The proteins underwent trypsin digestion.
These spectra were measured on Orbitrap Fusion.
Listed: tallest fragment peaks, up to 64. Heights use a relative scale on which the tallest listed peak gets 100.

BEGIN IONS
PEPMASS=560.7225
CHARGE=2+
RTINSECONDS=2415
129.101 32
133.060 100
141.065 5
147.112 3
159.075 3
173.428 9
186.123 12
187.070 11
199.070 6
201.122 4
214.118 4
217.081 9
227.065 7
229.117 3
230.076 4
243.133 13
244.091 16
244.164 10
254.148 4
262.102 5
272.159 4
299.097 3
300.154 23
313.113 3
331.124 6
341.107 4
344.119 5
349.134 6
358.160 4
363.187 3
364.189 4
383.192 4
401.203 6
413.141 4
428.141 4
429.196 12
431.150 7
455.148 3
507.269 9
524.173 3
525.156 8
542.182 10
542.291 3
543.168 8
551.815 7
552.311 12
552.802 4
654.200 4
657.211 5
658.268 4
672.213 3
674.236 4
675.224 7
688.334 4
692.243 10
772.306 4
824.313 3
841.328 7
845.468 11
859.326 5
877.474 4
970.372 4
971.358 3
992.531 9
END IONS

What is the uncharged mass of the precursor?
Taking the proton mass 1.00728 off the m/z and then multiplying by 2 gives 1119.430 Da.

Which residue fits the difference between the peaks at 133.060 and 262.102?
The observed gap, 129.042, agrees with the residue mass of glutamate (E), 129.043.

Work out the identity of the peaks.
| m/z | ion |
|---|---|
| 133.06 | y1+ |
| 300.15 | b3+ |
| 244.09 | y2-H2O+ |
| 243.13 | internal-LE |
| 429.20 | b4+ |
| 187.07 | b2+ |
| 692.24 | y7+ |
| 217.08 | internal-SE |
| 675.22 | y7-NH3+ |
| 841.33 | b9-H2O+ |
| 401.20 | a4+ |
| 331.12 | y3-H2O+ |
| 349.13 | y3+ |
| 199.07 | internal-SE-H2O |
| 344.12 | internal-GGDN |
| 262.10 | y2+ |
| 201.12 | internal-DL-CO |
| 674.24 | y7-H2O+ |
| 970.37 | b10-H2O+ |
| 772.31 | b8+ |
| 230.08 | internal-DN |
| 358.16 | internal-DLE |
| 658.27 | b7+ |
| 272.16 | a3+ |
| 971.36 | b10-NH3+ |
| 159.08 | a2+ |
| 229.12 | internal-DL |

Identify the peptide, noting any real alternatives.
ADLEGGDNSEN
Estimated probability: 99%

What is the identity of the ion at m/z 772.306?
Assignment for m/z 772.306: b8+, i.e. the first 8 residues (ADLEGGDN), charge 1+.